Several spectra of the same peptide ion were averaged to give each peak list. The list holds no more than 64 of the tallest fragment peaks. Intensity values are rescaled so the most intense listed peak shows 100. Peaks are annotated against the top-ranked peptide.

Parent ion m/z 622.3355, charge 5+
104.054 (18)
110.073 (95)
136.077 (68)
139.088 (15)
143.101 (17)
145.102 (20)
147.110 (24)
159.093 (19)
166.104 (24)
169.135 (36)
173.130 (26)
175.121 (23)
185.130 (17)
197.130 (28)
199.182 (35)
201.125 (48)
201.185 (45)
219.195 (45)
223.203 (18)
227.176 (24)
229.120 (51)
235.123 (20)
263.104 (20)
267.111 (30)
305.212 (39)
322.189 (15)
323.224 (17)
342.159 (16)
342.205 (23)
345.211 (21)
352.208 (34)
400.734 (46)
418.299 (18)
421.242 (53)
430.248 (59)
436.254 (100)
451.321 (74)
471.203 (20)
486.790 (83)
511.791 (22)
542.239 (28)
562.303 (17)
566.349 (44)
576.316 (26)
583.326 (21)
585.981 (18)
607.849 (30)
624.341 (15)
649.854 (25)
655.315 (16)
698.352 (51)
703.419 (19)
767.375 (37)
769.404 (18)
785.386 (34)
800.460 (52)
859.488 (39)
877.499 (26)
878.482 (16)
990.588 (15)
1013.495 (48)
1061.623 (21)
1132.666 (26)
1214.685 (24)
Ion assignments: 451.321: y1 +K[iTRAQ8plex]; 566.349: y2 +D; 352.208: y3++ +H; 800.460: y4 +P; 400.734: y4++; 1214.685: y8; 607.849: y8++; 562.303: y12+++; 585.981: y13+++ +A; 436.254: b1 +[iTRAQ8plex]-M; 583.326: b2 +F; 698.352: b3 +D; 785.386: b4 +S; 1013.495: b6 +LD; 767.375: b4-H2O; 342.159: int. GFH; 342.205: int. LDL; 471.203: int. GFHE; 104.054: imm(M); 110.073: imm(H); 305.212: whole tag
Assignment: [iTRAQ8plex]-MFDSLDLIIAGFHEPVFAPHDK[iTRAQ8plex] [99%]
Monoisotopic mass: 3106.6411 Da
Matched intensity: 41%
Source protein: Probable phosphatase YcdX (ycdX, P75914)
Species: Escherichia coli
Stretches of unproven order: L5-D6, G11-E14, P15-A18

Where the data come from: This one is from Escherichia coli. How were the ions fragmented? By HCD.